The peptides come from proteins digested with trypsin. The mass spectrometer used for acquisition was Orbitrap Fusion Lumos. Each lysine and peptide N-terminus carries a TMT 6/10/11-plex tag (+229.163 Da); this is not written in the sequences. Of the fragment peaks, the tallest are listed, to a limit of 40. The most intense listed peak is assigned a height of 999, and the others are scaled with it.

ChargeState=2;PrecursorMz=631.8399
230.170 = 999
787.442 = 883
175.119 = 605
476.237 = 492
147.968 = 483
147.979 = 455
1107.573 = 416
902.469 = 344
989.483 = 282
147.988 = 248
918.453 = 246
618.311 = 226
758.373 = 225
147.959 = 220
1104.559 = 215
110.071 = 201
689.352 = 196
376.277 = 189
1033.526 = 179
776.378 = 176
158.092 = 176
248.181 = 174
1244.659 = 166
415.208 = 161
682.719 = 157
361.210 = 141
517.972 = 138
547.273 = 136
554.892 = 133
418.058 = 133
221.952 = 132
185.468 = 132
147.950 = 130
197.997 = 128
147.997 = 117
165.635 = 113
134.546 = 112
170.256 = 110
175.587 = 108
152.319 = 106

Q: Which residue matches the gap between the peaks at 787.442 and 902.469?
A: The separation is 115.027, consistent with aspartate (D) at residue mass 115.027.

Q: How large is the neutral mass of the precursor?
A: The neutral mass is 1261.665 Da, from (m/z − 1.00728) × 2.

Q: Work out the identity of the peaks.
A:
mz,ion
175.119,y1
787.442,y9
902.469,y10
361.210,b1
476.237,b2
547.273,b3
618.311,b4
689.352,b5
776.378,b6
918.453,b8
989.483,b9
158.092,y1-17
758.373,b6-18
230.170,whole tag

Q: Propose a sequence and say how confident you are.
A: MDAAASAAAVR
How sure: confident

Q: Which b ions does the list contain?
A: b1, b2, b3, b4, b5, b6, b8 and b9.

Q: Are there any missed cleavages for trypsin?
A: No missed cleavages.

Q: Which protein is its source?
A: Aldo-keto reductase family 7 like/pseudo (AKR7A2, A0A8P0SJQ6), residues 63 to 73 (not unique: other genes encoding it, 1).

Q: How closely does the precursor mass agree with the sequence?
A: Against the calculated m/z of 631.8399, the error is +0.1 ppm.